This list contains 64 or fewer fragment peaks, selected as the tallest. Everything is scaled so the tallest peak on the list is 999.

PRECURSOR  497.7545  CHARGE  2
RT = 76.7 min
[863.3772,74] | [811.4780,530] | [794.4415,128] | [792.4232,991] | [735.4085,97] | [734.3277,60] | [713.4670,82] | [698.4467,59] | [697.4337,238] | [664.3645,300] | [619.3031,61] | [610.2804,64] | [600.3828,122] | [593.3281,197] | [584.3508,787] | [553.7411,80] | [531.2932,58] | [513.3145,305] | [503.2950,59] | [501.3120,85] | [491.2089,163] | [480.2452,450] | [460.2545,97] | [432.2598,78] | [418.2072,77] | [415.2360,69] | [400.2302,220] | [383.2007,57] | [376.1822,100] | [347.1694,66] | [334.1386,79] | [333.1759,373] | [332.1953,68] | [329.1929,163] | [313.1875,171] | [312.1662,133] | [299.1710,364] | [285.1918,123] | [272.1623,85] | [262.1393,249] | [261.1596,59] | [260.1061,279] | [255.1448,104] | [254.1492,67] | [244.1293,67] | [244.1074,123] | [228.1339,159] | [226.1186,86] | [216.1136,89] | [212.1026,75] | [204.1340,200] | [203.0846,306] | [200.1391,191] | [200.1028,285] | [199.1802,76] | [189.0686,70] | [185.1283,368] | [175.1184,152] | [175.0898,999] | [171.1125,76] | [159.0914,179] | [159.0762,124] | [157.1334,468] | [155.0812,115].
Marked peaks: 262.1393: y2 | 333.1759: y3 | 480.2452: y4 | 593.3281: y5 | 664.3645: y6 | 735.4085: y7 | 792.4232: y8 | 203.0846: b2 | 260.1061: b3 | 244.1293: y2-H2O | 175.0898: a2 | 200.1028: int GAA | 313.1875: int GAAL | 332.1953: int ALF | 334.1386: int FAD
Putative peptide: AMGAALFADK
Match confidence: near certain
Alternative assignments: none found
Mods: none
Molecular formula: C44H71N11O13S
Error: -0.9 ppm
Share of listed intensity explained: 40%
Protein: Enoyl-CoA hydratase/isomerase family protein (SPO1882, Q5LS86)
Position in protein: 156-165
Neutral mass: 993.494 Da
Order taken from the database: A1-M2, D9-K10
Probably mixed in: ALNIALAGPR (2+), giving 175.1184: y1 | 185.1283: b2 | 299.1710: b3 | 329.1929: y3 | 400.2302: y4 | 513.3145: y5 | 584.3508: y6 | 697.4337: y7 | 811.4780: y8

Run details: Species in the dataset: Alteromonas macleodii and Ruegeria pomeroyi DSS-3. Sample details: strain: DSS-3; material: cells; medium: acetate. Protease for the digest: trypsin. Instrument used: Orbitrap Fusion.